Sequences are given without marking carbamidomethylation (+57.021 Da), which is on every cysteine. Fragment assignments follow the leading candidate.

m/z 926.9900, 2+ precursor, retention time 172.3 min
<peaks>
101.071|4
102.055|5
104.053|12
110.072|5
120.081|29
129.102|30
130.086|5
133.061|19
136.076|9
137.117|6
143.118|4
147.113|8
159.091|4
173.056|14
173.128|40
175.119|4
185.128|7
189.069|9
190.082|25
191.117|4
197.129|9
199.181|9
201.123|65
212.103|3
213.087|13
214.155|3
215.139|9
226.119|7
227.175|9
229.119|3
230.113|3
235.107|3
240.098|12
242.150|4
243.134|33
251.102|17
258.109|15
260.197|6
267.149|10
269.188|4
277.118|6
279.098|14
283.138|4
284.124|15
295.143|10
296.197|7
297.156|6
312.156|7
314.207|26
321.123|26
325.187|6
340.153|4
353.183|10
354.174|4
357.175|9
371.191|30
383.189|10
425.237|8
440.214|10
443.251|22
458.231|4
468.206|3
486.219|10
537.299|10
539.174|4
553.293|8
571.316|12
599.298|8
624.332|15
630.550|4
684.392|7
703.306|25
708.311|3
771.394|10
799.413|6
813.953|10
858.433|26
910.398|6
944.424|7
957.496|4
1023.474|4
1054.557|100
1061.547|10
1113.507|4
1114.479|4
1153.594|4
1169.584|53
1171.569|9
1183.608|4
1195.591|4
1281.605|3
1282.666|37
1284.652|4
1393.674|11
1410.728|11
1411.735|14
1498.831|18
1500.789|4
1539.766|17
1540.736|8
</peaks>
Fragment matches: 147.113 -> y1 | 260.197 -> y2 | 537.299 -> y4 | 624.332 -> y5 | 858.433 -> y7 | 957.496 -> y8 | 1054.557 -> y9 | 1169.584 -> y10 | 1282.666 -> y11 | 1410.728 -> y12 | 1539.766 -> y13 | 201.123 -> b2 | 314.207 -> b3 | 443.251 -> b4 | 684.392 -> b6 | 799.413 -> b7 | 129.102 -> y1-H2O | 130.086 -> y1-NH3 | 296.197 -> b3-H2O | 425.237 -> b4-H2O | 553.293 -> b5-H2O | 173.128 -> a2 | 197.129 -> int PV | 199.181 -> int II-CO | 213.087 -> int DP | 214.155 -> int QL-CO | 215.139 -> int IE-CO | 227.175 -> int II | 229.119 -> int LD | 230.113 -> int EQ-CO | 235.107 -> int SF | 240.098 -> int EQ-H2O | 242.150 -> int QL | 243.134 -> int IE | 258.109 -> int EQ | 312.156 -> int DPV | 353.183 -> int IEQ-H2O | 357.175 -> int QLD | 371.191 -> int IEQ | 486.219 -> int EQLD | 101.071 -> immonium Q | 102.055 -> immonium E | 120.081 -> immonium F | 136.076 -> immonium Y | 1411.735 -> y12 isotope
Call: SIIEQLDPVSFSNYLK
Certainty: 99%
Chemical formula: C85H133N19O27
Calculated mass: 1851.9618 Da
Intensity explained: 63%
Bond coverage: 12 of 15
Organism: Homo sapiens
Observed mass: 1851.965 Da

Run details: Organism(s): Homo sapiens. Recorded for this sample: material: formalin-fixed paraffin-embedded tumor tissue; clinical group: diffuse large B-cell lymphoma; mixed: patient tumor and super-SILAC cell line standard; extract: tryptic peptides, strong anion exchange fractionation. Fragmentation type: HCD.